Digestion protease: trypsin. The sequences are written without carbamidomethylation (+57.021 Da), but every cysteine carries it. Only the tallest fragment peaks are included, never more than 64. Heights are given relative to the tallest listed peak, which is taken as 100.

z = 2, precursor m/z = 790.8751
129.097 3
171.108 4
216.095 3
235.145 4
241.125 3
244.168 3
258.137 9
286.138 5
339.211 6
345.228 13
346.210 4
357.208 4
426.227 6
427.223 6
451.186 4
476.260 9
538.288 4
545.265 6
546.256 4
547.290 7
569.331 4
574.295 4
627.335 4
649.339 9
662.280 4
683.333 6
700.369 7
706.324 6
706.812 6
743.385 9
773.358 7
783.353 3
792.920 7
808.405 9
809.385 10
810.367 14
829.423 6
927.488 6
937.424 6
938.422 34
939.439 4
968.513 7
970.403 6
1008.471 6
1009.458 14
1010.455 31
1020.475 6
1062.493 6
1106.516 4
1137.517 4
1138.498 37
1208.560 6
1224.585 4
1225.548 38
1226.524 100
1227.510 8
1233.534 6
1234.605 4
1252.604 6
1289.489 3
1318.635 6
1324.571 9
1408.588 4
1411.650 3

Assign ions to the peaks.
345.228 -> y3 +GLR; 476.260 -> y4 +M; 547.290 -> y5 +A; 808.405 -> y7 +CT; 937.424 -> y8 +E; 1008.471 -> y9 +A; 1137.517 -> y10 +E; 662.280 -> y12²⁺ +VS; 171.108 -> b2 +GL; 258.137 -> b3 +S; 357.208 -> b4 +V; 773.358 -> b8; 339.211 -> b4-H2O; 426.227 -> b5-H2O

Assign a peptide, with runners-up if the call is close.
GLSVSEAECTAMGLR
ID confidence: very likely, 90%

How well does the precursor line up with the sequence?
Expected m/z 790.8740; deviation +1.4 ppm.

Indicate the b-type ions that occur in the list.
b2, b3, b4 and b8.

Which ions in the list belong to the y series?
y3, y4, y5, y7, y8, y9, y10 and y12.